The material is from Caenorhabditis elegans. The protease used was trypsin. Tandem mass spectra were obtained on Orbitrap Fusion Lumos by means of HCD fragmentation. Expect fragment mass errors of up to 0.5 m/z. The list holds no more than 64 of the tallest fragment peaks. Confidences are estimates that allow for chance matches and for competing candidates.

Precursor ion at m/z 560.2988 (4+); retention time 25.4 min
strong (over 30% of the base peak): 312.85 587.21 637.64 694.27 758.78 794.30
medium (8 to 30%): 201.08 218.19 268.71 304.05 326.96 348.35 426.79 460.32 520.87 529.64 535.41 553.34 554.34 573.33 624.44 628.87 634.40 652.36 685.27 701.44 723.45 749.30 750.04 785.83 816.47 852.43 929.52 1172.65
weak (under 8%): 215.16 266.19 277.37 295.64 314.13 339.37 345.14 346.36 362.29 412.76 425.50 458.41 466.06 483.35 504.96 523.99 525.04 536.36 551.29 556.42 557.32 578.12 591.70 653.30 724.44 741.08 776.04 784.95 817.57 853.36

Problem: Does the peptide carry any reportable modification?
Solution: No modification to report.

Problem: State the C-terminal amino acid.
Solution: Lysine, i.e. K.

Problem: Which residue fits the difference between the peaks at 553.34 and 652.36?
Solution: A gap of 99.02 fits valine (V), residue mass 99.07.

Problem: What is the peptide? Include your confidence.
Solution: KHTDAVAELTDQLDQLNKAK
Confidence in the match: 99%
Alternatives: none

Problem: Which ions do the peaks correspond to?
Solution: y2-NH3 201.08, y2 218.19, b2 266.19, b5++ 277.37, b6++ 326.96, b7++ 362.29, b8++ 426.79, y4 460.32, b9++ 483.35, y14+++ or y9++ 529.64, b5 553.34, b5 isotope 554.34, y5 573.33, y10++ 587.21, b6-H2O 634.40, y11++ 637.64, b6 652.36, b6 isotope 653.30, y12++ 694.27, y6 701.44, b7 723.45, b7 isotope 724.44, y13++ 758.78, y14-H2O++ 784.95, y14++ 794.30, y7 816.47, y7 isotope 817.57, b8 852.43, b8 isotope 853.36, y8 929.52, y10 1172.65